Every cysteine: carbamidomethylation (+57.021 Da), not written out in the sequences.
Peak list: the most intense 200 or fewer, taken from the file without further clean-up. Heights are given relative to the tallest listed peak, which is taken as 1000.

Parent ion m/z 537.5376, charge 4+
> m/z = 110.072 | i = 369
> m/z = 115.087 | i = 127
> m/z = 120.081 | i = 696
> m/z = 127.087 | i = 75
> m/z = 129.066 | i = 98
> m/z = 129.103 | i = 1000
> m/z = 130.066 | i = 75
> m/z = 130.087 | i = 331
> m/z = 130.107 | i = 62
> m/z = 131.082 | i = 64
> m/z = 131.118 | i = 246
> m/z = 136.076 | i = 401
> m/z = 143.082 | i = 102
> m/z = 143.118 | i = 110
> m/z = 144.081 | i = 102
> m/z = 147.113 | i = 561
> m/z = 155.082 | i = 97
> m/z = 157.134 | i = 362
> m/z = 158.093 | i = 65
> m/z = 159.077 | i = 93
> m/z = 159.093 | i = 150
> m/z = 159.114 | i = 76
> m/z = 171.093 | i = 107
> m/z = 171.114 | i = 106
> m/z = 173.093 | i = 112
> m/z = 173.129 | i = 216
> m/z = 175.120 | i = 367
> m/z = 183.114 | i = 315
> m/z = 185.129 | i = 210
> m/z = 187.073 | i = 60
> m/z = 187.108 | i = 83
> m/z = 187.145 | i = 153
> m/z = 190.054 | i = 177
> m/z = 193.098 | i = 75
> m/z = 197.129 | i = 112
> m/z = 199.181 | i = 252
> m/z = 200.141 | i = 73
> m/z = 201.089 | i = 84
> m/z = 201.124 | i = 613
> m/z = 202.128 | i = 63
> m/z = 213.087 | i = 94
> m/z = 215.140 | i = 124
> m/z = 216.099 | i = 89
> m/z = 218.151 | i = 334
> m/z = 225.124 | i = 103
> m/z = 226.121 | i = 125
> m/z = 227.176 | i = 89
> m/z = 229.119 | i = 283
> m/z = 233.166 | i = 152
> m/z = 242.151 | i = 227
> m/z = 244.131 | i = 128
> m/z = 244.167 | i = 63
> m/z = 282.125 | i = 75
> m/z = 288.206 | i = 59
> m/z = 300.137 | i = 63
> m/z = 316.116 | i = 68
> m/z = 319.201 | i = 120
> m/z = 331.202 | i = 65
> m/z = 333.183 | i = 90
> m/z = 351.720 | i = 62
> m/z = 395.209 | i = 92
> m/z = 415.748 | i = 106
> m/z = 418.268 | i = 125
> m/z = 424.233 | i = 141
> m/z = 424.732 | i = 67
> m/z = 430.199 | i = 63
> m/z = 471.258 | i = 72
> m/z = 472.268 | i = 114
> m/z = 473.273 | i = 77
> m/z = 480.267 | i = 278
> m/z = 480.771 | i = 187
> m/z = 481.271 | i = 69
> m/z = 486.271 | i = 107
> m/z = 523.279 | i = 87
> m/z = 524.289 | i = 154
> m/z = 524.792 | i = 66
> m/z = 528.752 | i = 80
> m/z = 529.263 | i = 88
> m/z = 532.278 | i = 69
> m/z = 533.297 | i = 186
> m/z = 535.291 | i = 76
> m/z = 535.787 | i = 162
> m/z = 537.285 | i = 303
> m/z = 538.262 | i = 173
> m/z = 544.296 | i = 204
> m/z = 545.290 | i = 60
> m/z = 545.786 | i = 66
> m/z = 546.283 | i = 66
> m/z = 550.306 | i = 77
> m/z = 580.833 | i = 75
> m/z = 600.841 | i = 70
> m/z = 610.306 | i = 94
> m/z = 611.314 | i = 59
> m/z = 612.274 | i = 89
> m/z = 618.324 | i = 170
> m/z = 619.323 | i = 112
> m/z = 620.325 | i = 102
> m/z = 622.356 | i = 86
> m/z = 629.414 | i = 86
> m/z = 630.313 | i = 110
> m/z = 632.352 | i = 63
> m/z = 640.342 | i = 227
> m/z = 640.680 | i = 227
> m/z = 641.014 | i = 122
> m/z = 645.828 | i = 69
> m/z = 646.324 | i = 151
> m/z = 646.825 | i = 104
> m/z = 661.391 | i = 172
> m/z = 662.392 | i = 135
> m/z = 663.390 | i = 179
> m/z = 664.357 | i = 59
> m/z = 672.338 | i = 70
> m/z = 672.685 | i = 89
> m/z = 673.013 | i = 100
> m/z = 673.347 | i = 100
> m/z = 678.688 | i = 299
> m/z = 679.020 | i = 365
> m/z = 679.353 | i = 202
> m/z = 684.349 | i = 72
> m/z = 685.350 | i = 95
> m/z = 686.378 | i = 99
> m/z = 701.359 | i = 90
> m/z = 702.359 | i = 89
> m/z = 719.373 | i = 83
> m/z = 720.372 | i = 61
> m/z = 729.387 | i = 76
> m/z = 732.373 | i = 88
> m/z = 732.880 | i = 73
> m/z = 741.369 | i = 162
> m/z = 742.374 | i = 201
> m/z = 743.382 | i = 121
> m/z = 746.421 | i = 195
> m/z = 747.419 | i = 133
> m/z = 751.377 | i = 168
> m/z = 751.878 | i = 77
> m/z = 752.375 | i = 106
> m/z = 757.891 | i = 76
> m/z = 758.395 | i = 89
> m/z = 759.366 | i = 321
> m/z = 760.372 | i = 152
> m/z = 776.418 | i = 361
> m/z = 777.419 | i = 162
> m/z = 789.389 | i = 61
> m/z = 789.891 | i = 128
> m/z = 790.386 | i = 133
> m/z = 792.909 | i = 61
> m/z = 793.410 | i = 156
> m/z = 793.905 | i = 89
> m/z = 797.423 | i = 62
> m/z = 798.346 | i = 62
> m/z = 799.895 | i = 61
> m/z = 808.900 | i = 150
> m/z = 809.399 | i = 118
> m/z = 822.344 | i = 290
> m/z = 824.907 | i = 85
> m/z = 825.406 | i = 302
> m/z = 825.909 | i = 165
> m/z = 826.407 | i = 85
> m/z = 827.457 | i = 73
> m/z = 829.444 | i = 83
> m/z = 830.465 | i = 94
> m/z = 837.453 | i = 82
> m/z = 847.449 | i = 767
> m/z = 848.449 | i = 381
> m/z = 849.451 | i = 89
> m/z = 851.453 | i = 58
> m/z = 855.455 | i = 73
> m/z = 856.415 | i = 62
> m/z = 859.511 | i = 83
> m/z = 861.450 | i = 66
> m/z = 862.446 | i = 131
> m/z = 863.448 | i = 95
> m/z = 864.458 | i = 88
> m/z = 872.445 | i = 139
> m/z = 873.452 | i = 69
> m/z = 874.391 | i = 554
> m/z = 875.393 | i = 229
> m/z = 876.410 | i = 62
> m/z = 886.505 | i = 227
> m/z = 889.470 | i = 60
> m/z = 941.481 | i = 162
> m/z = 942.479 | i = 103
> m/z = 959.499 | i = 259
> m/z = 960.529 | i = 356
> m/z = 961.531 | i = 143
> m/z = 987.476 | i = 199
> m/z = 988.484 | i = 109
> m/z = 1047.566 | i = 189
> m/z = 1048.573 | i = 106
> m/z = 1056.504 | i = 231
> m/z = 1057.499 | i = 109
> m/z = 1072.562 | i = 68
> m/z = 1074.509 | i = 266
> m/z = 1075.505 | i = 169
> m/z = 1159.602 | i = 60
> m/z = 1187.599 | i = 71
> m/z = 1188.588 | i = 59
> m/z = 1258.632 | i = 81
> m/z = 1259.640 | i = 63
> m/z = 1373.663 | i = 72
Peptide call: LDSTRLEGDLSLADKDVTAK
Estimated probability: 0.99
Mods: none
Precursor error: +4.4 ppm
Matched intensity: 34%
Bond coverage: 15 of 19
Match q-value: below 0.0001
Observed mass: 2146.121 Da
Peak assignments:
147.11 y1
218.15 y2
319.20 y3
418.27 y4
533.30 y5
661.39 y6
331.20 y6 2+
776.42 y7
847.45 y8
424.23 y8 2+
960.53 y9
1047.57 y10
524.29 y10 2+
580.83 y11 2+
640.34 y18 3+
678.69 y19 3+
229.12 b2
686.38 b6
872.45 b8
987.48 b9
1187.60 b11
610.31 b17 3+
129.10 y1-H2O
130.09 y1-NH3
200.14 y2-H2O
758.40 y7-H2O
829.44 y8-H2O
472.27 y9-NH3 2+
1258.63 y12-NH3
797.42 b7-H2O
856.42 b16-H2O 2+
201.12 a2
1159.60 a11
130.11 y1-H2O M+1
202.13 a2 M+1
424.73 y8 2+ M+1
524.79 y10 2+ M+1
640.68 y18 3+ M+1
641.01 y18 3+ M+2
662.39 y6 M+1
679.02 y19 3+ M+1
679.35 y19 3+ M+2
777.42 y7 M+1
848.45 y8 M+1
849.45 y8 M+2
873.45 b8 M+1
961.53 y9 M+1
988.48 b9 M+1
1048.57 y10 M+1
1259.64 y12-NH3 M+1

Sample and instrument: Sample organism: Homo sapiens. Conditions of this sample: material: integrin adhesion complexes from keratinocytes; time: 72 h culture; extract: DTBP-crosslinked integrin adhesion complex isolation, in-gel trypsin digestion. Proteins were subjected to digestion with trypsin. Measured on Q Exactive HF.